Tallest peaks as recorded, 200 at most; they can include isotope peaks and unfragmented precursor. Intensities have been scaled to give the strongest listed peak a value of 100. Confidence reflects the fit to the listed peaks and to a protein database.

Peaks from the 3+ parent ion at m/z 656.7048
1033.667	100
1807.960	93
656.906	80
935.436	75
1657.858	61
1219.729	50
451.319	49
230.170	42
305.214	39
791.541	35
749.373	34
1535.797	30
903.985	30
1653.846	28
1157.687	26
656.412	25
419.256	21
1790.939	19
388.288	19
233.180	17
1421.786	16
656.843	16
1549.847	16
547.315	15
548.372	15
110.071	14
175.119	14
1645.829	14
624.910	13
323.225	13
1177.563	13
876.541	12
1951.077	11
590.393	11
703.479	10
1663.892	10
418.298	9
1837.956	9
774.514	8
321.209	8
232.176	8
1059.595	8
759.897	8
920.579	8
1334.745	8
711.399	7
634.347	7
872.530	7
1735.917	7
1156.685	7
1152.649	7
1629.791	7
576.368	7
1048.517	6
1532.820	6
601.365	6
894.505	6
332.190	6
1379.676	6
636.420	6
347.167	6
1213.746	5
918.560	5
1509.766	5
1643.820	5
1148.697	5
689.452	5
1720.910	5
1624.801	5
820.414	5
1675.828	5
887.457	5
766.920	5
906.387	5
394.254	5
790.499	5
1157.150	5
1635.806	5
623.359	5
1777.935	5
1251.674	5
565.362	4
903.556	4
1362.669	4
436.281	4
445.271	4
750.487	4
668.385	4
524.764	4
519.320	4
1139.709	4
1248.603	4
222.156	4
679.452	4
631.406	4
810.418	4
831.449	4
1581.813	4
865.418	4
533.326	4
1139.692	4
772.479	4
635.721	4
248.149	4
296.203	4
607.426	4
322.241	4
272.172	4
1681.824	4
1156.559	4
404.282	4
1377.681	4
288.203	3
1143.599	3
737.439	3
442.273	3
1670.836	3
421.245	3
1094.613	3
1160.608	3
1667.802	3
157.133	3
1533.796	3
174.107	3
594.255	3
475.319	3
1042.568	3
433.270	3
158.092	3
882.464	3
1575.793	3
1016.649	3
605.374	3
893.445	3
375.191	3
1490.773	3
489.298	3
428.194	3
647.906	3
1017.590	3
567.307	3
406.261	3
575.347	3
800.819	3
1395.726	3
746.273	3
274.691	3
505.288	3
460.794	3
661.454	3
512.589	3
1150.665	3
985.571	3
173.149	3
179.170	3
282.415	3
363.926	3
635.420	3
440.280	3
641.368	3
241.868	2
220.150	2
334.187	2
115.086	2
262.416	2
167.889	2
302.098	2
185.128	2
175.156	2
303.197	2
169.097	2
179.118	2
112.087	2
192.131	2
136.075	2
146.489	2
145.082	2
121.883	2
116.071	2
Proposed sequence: (+304.21)-NQSDADLEALRK(+304.21)
ID confidence: 99%
PTMs: a TMTpro tag on the N-terminus and a TMTpro tag on K12
Monoisotopic mass: 1967.0933 Da
Error: -0.4 ppm
Intensity explained: 35%
Cleavages seen: 11 of 11
Precursor neutral mass: 1967.093 Da
Fragment assignments: 112.087 Imm-R-NH3, 302.098 DAD internal, 305.214 tag ion, 419.256 b1, 451.319 y1, 460.794 y5++, 519.320 a2, 547.315 b2, 590.393 y2-NH3, 601.365 y8-H2O++, 607.426 y2, 634.347 b3, 703.479 y3-NH3, 711.399 y10++, 749.373 b4, 766.920 y11-NH3++, 774.514 y4-NH3, 791.541 y4, 820.414 b5, 903.556 y5-NH3, 920.579 y5, 935.436 b6, 1016.649 y6-NH3, 1033.667 y6, 1048.517 b7, 1148.697 y7, 1177.563 b8, 1219.729 y8, 1248.603 b9, 1334.745 y9, 1421.786 y10, 1532.820 y11-NH3, 1549.847 y11

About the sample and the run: Sample: Mus musculus. The sample: strain: C57BL/6J; genotype: wild type; mixed in run: ages 6, 15, 24 and 30 months. enzyme=trypsin. Acquisition instrument: Orbitrap Fusion Lumos.